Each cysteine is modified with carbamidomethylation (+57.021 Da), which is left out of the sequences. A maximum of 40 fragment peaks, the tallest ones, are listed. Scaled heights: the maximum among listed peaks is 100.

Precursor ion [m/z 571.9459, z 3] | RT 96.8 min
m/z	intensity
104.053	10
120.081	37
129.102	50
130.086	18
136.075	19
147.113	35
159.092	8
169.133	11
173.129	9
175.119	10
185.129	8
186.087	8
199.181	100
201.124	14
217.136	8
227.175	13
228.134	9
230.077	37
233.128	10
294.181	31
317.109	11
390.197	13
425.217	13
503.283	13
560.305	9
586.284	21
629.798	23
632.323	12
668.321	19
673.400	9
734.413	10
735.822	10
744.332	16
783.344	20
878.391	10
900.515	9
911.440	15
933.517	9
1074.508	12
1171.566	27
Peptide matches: {"LINDSPYKDGWMFK": "very high, 99%"}
Modifications: none; Formula: C80H116N18O22S; Precursor mass error: -4.3 ppm; Observed mass: 1712.816 Da
Assigned peaks:
104.053	10	immonium M
120.081	37	immonium F
129.102	50	y1-H2O
130.086	18	y1-NH3
136.075	19	immonium Y
147.113	35	y1
159.092	8	immonium W
169.133	11	none
173.129	9	none
175.119	10	none
185.129	8	none
186.087	8	none
199.181	100	a2
201.124	14	none
217.136	8	none
227.175	13	b2
228.134	9	internal IN
230.077	37	internal ND
233.128	10	none
294.181	31	y2
317.109	11	internal NDS
390.197	13	none
425.217	13	y3
503.283	13	none
560.305	9	none
586.284	21	y9^2
629.798	23	y10^2
632.323	12	none
668.321	19	y5
673.400	9	none
734.413	10	none
735.822	10	y12-NH3^2
744.332	16	y12^2
783.344	20	y6
878.391	10	none
900.515	9	none
911.440	15	y7
933.517	9	none
1074.508	12	y8
1171.566	27	y9

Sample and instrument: The material is from Dreissena rostriformis bugensis. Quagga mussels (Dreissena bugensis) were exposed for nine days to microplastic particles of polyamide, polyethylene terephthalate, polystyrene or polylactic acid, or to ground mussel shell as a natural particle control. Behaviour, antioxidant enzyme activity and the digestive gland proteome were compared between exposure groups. Proteins were cut into peptides with trypsin. Instrument for these spectra: Q Exactive HF-X.